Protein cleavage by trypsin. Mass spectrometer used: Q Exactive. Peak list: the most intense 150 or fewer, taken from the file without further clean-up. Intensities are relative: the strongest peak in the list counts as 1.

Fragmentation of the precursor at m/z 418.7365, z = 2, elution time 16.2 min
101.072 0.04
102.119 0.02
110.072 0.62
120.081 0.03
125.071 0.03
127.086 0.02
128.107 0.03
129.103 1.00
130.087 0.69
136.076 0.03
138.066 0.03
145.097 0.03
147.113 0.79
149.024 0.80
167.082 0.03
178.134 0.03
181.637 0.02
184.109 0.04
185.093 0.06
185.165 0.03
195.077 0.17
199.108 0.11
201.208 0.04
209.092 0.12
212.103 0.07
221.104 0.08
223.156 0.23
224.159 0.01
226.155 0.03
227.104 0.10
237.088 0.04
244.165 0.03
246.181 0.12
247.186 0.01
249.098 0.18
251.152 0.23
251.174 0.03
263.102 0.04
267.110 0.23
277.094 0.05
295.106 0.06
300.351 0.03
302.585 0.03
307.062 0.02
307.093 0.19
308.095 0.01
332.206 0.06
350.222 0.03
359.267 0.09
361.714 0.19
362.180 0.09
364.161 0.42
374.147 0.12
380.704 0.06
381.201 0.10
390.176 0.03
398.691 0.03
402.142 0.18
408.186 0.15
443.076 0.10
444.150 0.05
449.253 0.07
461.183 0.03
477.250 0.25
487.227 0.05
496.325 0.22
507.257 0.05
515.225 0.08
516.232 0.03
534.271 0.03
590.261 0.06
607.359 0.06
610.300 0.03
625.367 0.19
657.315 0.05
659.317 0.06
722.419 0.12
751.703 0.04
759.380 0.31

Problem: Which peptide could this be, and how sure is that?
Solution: NPEHIVK
ID confidence: almost certain
Next best: n/a

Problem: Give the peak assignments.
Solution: 110.072 [imm H], 129.103 [y1-H2O], 130.087 [y1-NH3], 147.113 [y1], 184.109 [a2], 195.077 [b2-NH3], 212.103 [b2], 246.181 [y2], 247.186 [y2 M+1], 350.222 [internal HIV], 359.267 [y3], 361.714 [y6 2+], 364.161 [internal PEH], 461.183 [b4-NH3], 477.250 [internal PEHI], 496.325 [y4], 607.359 [y5-H2O], 625.367 [y5], 722.419 [y6]